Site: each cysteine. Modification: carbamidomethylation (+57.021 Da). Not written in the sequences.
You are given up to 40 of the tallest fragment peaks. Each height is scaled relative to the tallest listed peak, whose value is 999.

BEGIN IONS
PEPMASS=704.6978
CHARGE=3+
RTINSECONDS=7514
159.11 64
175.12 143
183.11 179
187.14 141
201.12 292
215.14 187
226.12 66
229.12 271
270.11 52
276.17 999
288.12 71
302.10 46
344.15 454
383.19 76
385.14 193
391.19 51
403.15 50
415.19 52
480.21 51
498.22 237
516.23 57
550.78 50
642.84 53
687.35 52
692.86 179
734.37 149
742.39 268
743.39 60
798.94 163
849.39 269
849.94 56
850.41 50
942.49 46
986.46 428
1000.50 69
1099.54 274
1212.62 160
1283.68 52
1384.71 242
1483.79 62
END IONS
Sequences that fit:
#1 LDDATIVTALLHDTIEDTR - moderate
#2 LDDATLVTALLHDTIEDTR - very weak
These differ only by I and L, which have the same mass.
Measured neutral mass: 2111.072 Da
Peak assignments (top candidate):
* 175.12 = y1
* 187.14 = internal TI-CO
* 201.12 = a2
* 215.14 = internal TI
* 229.12 = b2
* 270.11 = internal DAT-H2O
* 276.17 = y2
* 288.12 = internal DAT
* 302.10 = internal DDA
* 344.15 = b3
* 391.19 = y3
* 403.15 = internal DDAT
* 415.19 = b4
* 498.22 = b5-H2O
* 516.23 = b5
* 692.86 = y12^2
* 734.37 = y6
* 742.39 = y13^2
* 798.94 = y14^2
* 849.39 = y7
* 942.49 = y17^2
* 986.46 = y8
* 1099.54 = y9
* 1212.62 = y10
* 1384.71 = y12

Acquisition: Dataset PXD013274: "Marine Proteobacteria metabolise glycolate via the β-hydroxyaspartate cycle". Biological source: Paracoccus denitrificans PD1222. Sample details: strain: PD1222; material: cells; time: mid-exponential phase; extract: SDS lysate, tryptic peptides (SP3). The protease used was trypsin. What were the spectra measured on? Q Exactive.